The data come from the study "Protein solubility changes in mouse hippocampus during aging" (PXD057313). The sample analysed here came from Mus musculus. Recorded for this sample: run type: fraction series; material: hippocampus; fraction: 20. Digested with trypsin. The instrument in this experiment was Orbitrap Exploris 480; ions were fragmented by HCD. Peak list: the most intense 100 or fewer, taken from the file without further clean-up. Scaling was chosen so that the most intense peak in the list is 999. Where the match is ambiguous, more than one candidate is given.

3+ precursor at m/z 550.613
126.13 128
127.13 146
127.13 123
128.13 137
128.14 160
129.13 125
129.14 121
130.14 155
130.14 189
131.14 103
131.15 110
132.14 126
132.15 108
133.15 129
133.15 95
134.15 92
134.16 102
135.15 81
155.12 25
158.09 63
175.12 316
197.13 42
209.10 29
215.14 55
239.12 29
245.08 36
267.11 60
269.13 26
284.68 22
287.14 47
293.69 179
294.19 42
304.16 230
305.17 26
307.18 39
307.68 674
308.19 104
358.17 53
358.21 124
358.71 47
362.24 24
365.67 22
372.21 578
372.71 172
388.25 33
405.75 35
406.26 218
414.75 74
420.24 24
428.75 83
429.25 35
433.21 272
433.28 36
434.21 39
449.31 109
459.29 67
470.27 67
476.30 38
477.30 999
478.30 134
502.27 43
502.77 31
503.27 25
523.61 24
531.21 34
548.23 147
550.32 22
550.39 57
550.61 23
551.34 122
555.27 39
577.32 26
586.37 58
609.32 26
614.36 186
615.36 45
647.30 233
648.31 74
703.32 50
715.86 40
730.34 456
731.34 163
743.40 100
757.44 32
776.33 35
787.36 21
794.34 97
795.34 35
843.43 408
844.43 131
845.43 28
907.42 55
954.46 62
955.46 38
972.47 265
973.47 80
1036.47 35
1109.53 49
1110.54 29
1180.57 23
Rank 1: [+304.2071]-TAHEIM[+15.9949]VDEER
Match probability: 99%
Modifications: a TMTpro tag on the N-terminus and oxidation on M6 | Elemental formula: C62[13C]7H113N17[15N]2O25S | Matched intensity: 86% | Cleavages seen: 10 of 10 | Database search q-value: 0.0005 | Order taken from the database: none
Fragment assignments:
126.13,tag reporter
127.13,tag reporter
127.13,tag reporter
128.13,tag reporter
128.14,tag reporter
129.13,tag reporter
129.14,tag reporter
130.14,tag reporter
130.14,tag reporter
131.14,tag reporter
131.15,tag reporter
132.14,tag reporter
132.15,tag reporter
133.15,tag reporter
133.15,tag reporter
134.15,tag reporter
134.16,tag reporter
135.15,tag reporter
158.09,y1-NH3
175.12,y1
209.10,internal AH
239.12,internal HE-CO
245.08,internal DE
267.11,internal HE
287.14,y2-NH3
304.16,y2
305.17,y2 M+1
307.68,b3++
308.19,b3++ M+1
372.21,b4++
372.71,b4++ M+1
406.26,b1
428.75,b5++
429.25,b5++ M+1
433.21,y3
434.21,y3 M+1
449.31,a2
459.29,b2-H2O
477.30,b2
478.30,b2 M+1
502.27,b6++
502.77,b6++ M+1
503.27,b6++ M+2
531.21,y4-NH3
548.23,y4
550.61,p+++
586.37,a3
609.32,b8++
614.36,b3
615.36,b3 M+1
647.30,y5
648.31,y5 M+1
730.34,y6-CH4SO
731.34,y6-CH4SO M+1
743.40,b4
776.33,y6-H2O
794.34,y6
795.34,y6 M+1
843.43,y7-CH4SO
844.43,y7-CH4SO M+1
845.43,y7-CH4SO M+2
907.42,y7
972.47,y8-CH4SO
973.47,y8-CH4SO M+1
1036.47,y8
1109.53,y9-CH4SO
1110.54,y9-CH4SO M+1
1180.57,y10-CH4SO